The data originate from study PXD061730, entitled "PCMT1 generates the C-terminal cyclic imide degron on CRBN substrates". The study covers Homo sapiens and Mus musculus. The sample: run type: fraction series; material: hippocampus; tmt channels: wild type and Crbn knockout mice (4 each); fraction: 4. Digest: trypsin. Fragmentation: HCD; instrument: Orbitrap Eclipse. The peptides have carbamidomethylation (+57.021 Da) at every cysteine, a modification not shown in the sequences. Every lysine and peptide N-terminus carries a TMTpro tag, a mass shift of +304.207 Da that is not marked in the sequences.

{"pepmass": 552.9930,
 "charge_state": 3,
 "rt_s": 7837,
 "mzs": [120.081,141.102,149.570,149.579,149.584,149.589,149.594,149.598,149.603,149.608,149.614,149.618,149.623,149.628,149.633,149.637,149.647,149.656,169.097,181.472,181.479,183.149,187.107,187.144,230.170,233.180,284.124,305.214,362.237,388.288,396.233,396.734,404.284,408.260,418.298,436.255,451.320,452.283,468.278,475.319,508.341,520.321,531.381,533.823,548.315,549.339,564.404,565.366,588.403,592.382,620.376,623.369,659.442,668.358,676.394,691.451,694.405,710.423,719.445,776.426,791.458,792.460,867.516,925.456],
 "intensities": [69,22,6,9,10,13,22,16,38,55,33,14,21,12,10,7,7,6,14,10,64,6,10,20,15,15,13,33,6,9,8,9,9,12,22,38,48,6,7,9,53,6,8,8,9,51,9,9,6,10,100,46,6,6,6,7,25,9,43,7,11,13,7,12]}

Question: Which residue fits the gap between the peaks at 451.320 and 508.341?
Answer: Measured gap 57.021 versus residue mass 57.021: a match to glycine (G).

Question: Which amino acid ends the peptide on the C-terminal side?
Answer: Lysine, K.

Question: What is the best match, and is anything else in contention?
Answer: MLAVFPAN[+0.9840]GK - 0.99

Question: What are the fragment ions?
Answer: 120.081 imm. F | 141.102 PA-CO internal | 169.097 PA internal | 284.124 PAN[+0.9840] internal | 305.214 cleaved tag | 396.233 y5++ | 408.260 a1+ | 436.255 b1+ | 451.320 y1+ | 508.341 y2+ | 549.339 b2+ | 592.382 a3+ | 620.376 b3+ | 623.369 y3+ | 676.394 y4-H2O+ | 691.451 a4+ | 694.405 y4+ | 719.445 b4+ | 791.458 y5+

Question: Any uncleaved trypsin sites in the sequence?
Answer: Zero.

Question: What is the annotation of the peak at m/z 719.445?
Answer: Identity of m/z 719.445: b4+ - the first 4 residues (MLAV), charge 1+.

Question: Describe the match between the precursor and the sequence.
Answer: Using the theoretical m/z of 552.9928, one obtains an error of +0.3 ppm.